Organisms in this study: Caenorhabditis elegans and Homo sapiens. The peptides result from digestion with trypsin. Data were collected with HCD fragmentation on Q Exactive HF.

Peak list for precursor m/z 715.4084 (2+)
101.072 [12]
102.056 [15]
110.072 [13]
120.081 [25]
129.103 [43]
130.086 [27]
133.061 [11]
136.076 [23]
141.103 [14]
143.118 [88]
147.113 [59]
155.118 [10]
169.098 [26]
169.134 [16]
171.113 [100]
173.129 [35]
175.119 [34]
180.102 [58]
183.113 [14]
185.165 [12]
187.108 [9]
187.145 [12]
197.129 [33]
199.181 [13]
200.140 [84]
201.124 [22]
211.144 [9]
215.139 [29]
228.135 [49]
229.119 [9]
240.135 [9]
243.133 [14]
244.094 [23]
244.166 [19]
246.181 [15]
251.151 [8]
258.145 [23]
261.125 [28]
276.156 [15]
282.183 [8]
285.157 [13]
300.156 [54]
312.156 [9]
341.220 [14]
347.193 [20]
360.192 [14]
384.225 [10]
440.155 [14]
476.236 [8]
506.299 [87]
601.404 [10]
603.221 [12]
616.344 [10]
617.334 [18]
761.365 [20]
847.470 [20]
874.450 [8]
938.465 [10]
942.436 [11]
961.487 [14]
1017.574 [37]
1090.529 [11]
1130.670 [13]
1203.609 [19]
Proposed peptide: AVELGLNVQPYVK
Estimated confidence: 99%
PTMs: none
Elemental formula: C66H108N16O19
Mass error: +3.2 ppm
Explained intensity: 42%
Protein: Cytoplasmic aconitate hydratase (aco-1, Q23500)
Residues: 455-467
Organism: Caenorhabditis elegans
Fragment ions:
101.072	imm. Q
102.056	imm. E
129.103	y1-H2O
130.086	y1-NH3
136.076	imm. Y
143.118	a2
147.113	y1
171.113	b2
246.181	y2
285.157	int. GLN
300.156	b3
360.192	int. PYV
384.225	int. GLNV
506.299	y4
617.334	y5-NH3
847.470	y7
1017.574	y9
Probable co-eluting peptide: NILESIGEVEEAK (2+, m/z 715.88): b2 228.135, b3 341.220, y3 347.193, y4 476.236, y7 761.365, y8 874.450, y9 961.487, y10 1090.529, y11 1203.609